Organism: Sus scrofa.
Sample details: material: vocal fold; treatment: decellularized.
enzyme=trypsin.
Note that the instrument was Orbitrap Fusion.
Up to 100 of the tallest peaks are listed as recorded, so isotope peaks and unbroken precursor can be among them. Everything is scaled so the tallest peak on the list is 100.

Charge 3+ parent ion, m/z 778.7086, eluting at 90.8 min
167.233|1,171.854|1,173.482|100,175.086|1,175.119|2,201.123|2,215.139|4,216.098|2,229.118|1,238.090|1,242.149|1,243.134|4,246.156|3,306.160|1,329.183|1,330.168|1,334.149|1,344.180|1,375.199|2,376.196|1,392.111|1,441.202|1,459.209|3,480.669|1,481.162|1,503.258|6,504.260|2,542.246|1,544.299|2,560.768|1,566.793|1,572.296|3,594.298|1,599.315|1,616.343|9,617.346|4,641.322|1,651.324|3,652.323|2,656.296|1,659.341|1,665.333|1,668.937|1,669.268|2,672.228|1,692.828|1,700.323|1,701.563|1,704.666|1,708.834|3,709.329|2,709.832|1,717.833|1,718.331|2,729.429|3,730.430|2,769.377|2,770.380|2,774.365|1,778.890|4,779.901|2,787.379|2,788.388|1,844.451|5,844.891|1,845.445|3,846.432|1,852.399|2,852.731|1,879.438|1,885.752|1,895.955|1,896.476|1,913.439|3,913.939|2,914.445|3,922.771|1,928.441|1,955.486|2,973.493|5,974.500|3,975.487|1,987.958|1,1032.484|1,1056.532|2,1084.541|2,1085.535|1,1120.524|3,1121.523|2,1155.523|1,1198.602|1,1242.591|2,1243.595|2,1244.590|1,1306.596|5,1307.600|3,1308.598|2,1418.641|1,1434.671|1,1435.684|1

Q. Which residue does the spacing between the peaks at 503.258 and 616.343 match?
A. Measured gap 113.085 versus residue mass 113.084: a match to leucine or isoleucine (L/I).

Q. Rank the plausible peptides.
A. LETDISQIQGEM(ox)EDIIQEAR [high]

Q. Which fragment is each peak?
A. y1 at 175.119, y2 at 246.156, y3 at 375.199, y4 at 503.258, y5 at 616.343, y6 at 729.429, y7 at 844.451, y8 at 973.493, y9 at 1120.524, y9++ at 560.768, y11 at 1306.596, y12 at 1434.671, y12++ at 717.833, y13++ at 774.365, b2 at 243.134, b3 at 344.180, b4 at 459.209, b5 at 572.296, b7 at 787.379, y5-NH3 at 599.315, y8-H2O at 955.486, y9-CH4SO at 1056.532, y11-CH4SO at 1242.591, y12-H2O++ at 708.834, b4-H2O at 441.202, b6-H2O at 641.322, b7-H2O at 769.377, a2 at 215.139, a5 at 544.299, internal ISQ at 329.183, internal TDI at 330.168, internal M(ox)ED at 392.111, y4 isotope at 504.260, y5 isotope at 617.346, y12++ isotope at 718.331, y6 isotope at 730.430, b7 isotope at 788.388, y8 isotope at 974.500, y9 isotope at 1121.523, y11-CH4SO isotope at 1243.595, y11-CH4SO 2nd isotope at 1244.590, y11 isotope at 1307.600, y11 2nd isotope at 1308.598, y12 isotope at 1435.684

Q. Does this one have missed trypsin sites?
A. The peptide contains none.

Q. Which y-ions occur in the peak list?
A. y1, y2, y3, y4, y5, y6, y7, y8, y9, y11, y12 and y13.